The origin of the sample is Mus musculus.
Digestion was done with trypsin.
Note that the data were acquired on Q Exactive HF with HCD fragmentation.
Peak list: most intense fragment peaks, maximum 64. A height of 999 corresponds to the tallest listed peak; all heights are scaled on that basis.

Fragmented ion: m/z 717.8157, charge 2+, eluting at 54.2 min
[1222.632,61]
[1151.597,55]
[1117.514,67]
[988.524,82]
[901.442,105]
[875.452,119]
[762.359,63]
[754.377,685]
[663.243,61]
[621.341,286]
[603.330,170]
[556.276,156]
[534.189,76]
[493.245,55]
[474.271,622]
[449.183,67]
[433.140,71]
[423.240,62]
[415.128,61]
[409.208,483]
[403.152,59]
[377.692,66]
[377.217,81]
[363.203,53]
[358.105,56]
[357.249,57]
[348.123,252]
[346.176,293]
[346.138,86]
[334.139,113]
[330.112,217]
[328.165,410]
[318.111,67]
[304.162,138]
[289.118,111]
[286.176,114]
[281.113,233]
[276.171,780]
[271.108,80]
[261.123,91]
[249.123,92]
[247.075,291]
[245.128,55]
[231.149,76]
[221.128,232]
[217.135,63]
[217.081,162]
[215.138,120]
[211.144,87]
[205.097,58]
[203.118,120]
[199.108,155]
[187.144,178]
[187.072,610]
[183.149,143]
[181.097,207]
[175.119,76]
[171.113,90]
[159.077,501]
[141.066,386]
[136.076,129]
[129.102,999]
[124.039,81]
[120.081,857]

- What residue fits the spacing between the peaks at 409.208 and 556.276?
  Here the gap is 147.068, a match for phenylalanine (F) with its residue mass of 147.068.

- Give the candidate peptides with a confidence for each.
  GEMDTFPTFKFD - very high

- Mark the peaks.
  281.113  y2
409.208  y3
556.276  y4
754.377  y6
377.692  y6²⁺
901.442  y7
1117.514  y9
187.072  b2
318.111  b3
433.140  b4
534.189  b5
415.128  b4-H2O
663.243  b6-H2O
159.077  a2
328.165  internal-TFP-H2O
330.112  internal-MDT-H2O
346.176  internal-TFP
348.123  internal-MDT
377.217  internal-TFK
423.240  internal-FKF
474.271  internal-PTFK
493.245  internal-FPTF
621.341  internal-PTFKF
120.081  immonium F

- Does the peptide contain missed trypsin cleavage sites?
  Yes: after K10 (1 in all).

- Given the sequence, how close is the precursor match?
  The calculated value is m/z 717.8159, and the resulting error is -0.3 ppm.

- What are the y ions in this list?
  y2, y3, y4, y6, y7 and y9.

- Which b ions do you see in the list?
  b2, b3, b4 and b5.